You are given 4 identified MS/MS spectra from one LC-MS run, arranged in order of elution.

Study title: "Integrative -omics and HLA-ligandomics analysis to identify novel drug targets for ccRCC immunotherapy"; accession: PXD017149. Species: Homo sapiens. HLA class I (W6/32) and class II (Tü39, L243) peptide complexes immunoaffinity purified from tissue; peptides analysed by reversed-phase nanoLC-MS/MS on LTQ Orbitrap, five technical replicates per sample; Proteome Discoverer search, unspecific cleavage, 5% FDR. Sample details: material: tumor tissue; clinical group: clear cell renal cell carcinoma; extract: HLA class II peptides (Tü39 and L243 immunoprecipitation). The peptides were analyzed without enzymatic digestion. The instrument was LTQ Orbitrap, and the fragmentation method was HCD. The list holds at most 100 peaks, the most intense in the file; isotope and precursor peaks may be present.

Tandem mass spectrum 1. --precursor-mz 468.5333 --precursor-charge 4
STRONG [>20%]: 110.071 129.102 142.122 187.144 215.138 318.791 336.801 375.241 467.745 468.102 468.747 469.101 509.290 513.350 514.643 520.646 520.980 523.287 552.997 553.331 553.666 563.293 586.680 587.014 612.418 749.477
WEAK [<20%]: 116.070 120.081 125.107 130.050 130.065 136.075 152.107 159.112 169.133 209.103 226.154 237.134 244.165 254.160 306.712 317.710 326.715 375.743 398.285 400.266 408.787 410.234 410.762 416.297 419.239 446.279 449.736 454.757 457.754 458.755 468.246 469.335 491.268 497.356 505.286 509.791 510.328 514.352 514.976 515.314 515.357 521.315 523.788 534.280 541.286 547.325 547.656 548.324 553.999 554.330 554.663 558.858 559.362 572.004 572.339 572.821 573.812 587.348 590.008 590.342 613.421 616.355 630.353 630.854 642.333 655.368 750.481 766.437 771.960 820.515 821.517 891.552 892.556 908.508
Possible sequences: {"LTPRWTPKAAHVLRKP": "firm, 99%"}
Ions assigned:
y1	116.070
y2	244.165
y3	400.266
y4	513.350
y5	612.418
y5 2+	306.712
y6	749.477
y6 2+	375.241
y7	820.515
y7 2+	410.762
y8	891.552
y8 2+	446.279
y9 2+	510.328
y10 2+	558.858
y13 3+	520.646
y14 3+	552.997
y15 3+	586.680
b2	215.138
b11 2+	630.353
y2-H2O	226.154
y13-NH3 2+	771.960
a2	187.144
internal AH	209.103
internal HV	237.134
internal PR	254.160
internal LRK	398.285
internal VLRK	497.356
internal PKAAH	505.286
internal TPRW	541.286
internal PRWTPK	766.437
H immonium	110.071
y6 2+ iso1	375.743
y4 iso1	514.352
y13 3+ iso1	520.980
y13 3+ iso2	521.315
y14 3+ iso1	553.331
y14 3+ iso2	553.666
y14 3+ iso3	553.999
y10 2+ iso1	559.362
y15 3+ iso1	587.014
y15 3+ iso2	587.348
y5 iso1	613.421
b11 2+ iso1	630.854
y6 iso1	750.481
y7 iso1	821.517
y8 iso1	892.556

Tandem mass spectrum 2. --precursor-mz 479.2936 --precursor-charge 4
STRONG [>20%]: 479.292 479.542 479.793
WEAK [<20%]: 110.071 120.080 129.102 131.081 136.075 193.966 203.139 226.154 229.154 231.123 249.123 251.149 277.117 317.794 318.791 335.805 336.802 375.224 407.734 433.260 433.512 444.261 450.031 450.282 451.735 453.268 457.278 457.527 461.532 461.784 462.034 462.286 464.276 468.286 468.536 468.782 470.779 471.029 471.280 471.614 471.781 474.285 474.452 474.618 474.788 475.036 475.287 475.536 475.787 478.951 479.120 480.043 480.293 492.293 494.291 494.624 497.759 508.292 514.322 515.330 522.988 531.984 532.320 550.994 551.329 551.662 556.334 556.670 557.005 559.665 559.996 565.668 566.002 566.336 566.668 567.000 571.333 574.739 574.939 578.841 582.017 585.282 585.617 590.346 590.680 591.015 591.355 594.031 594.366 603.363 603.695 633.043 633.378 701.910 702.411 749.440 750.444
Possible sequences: {"KARRFVEQVARRLTLA": "good, 90%"}
Ions assigned:
y2	203.139
y9 2+	514.322
y10 2+	578.841
y12 2+	701.910
b7 2+	444.261
b8 2+	508.292
b12 2+	749.440
p-NH3 4+	475.036
p 4+	479.292
F immonium	120.080
p-NH3 4+ iso1	475.287
p-NH3 4+ iso2	475.536
p-NH3 4+ iso3	475.787
p 4+ iso1	479.542
p 4+ iso2	479.793
p 4+ iso3	480.043
y12 2+ iso1	702.411

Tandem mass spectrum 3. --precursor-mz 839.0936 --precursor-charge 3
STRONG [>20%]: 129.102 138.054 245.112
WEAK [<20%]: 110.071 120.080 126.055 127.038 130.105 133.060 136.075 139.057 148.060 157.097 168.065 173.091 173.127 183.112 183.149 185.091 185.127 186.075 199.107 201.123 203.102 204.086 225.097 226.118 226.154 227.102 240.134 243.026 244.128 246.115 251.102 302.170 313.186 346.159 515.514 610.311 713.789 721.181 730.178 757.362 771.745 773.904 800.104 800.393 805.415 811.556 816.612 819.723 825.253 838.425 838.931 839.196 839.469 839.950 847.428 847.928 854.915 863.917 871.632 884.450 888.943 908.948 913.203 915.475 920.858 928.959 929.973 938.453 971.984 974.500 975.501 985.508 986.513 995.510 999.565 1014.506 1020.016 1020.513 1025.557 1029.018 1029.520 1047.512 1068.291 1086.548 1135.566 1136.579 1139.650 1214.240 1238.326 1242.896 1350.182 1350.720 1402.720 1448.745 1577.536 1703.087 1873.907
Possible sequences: {"TTKPSKQSNNKYAASSYLSLTPE": "good, 90%"}
Ions assigned:
y1	148.060
y2	245.112
y3	346.159
y22 3+	805.415
b2	203.102
b10	1086.548
b13	1448.745
b16 2+	847.428
b17 2+	928.959
b18 2+	985.508
b19 2+	1029.018
y2-H2O	227.102
y16-H2O 2+	863.917
b2-H2O	185.091
b3-H2O	313.186
b3-H2O 2+	157.097
b19-H2O 2+	1020.016
b19-NH3 2+	1020.513
internal SLT	302.170
Y immonium	136.075
y2 iso1	246.115
b16 2+ iso1	847.928
b19 2+ iso1	1029.520

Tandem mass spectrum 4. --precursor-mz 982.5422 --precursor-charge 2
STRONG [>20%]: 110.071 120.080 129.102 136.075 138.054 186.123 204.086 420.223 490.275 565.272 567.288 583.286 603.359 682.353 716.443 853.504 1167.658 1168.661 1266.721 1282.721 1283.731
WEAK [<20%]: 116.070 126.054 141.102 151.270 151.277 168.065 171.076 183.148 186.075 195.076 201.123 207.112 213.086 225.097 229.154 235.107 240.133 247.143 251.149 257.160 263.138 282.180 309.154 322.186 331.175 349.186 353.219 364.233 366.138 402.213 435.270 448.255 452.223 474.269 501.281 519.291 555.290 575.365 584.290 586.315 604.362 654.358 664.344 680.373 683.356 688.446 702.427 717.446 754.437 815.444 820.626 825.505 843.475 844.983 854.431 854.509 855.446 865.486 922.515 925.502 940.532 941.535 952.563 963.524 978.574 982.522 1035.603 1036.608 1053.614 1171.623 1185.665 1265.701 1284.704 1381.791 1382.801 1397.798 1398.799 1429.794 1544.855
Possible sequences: {"YAGKYVPAIAHLIHSLNP": "firm, 99%"}
Ions assigned:
y1	116.070
y5	567.288
y6	680.373
y9 2+	501.281
y11	1185.665
y12	1282.721
y13	1381.791
y14	1544.855
y16 2+	865.486
b2	235.107
b4	420.223
b5	583.286
b6	682.353
b9	963.524
b11	1171.623
b11 2+	586.315
b12	1284.704
b13	1397.798
y2-NH3	213.086
y11-H2O	1167.658
y12-NH3	1265.701
b4-H2O	402.213
b5-H2O	565.272
b6-H2O	664.344
a2	207.112
a5	555.290
a6	654.358
internal AGK	257.160
internal PAI	282.180
internal IAH	322.186
internal GKY	349.186
internal PAIA	353.219
internal HLI	364.233
internal IAHL	435.270
internal GKYV	448.255
internal HSLN	452.223
internal PAIAH	490.275
internal PAIAHL	603.359
H immonium	110.071
Y immonium	136.075
b5 iso1	584.290
internal PAIAHL iso1	604.362
b6 iso1	683.356
y11-H2O iso1	1168.661
y12 iso1	1283.731
y13 iso1	1382.801
b13 iso1	1398.799